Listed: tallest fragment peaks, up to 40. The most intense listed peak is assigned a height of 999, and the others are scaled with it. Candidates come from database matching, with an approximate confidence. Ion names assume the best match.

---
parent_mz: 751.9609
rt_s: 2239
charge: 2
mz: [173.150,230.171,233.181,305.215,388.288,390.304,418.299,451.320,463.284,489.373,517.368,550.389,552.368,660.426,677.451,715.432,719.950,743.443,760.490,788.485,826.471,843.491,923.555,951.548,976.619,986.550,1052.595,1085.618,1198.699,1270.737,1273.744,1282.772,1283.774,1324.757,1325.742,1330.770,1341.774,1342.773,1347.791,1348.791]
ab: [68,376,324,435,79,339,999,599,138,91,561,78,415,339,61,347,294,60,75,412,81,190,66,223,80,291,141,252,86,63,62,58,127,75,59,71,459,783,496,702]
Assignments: intact tag at 305.215, a1 at 390.304, b1 at 418.299, y1 at 451.320, a2 at 489.373, b2 at 517.368, y2 at 552.368, b3 at 660.426, y3 at 715.432, parent-17(2+) at 743.443, a4 at 760.490, b4 at 788.485, y4-17 at 826.471, y4 at 843.491, a5 at 923.555, b5 at 951.548, y5 at 986.550, b6 at 1052.595, y6 at 1085.618
Best hit: (tmtpro)-LVE(me)QYTK(tmtpro) 90%
Share of listed intensity explained: 57%; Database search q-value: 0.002; Order taken from the database: none

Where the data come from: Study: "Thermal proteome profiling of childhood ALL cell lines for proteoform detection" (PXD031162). Material from Homo sapiens was analysed. Proteolytic enzyme: trypsin. MS instrument: Q Exactive HF | fragmentation: HCD.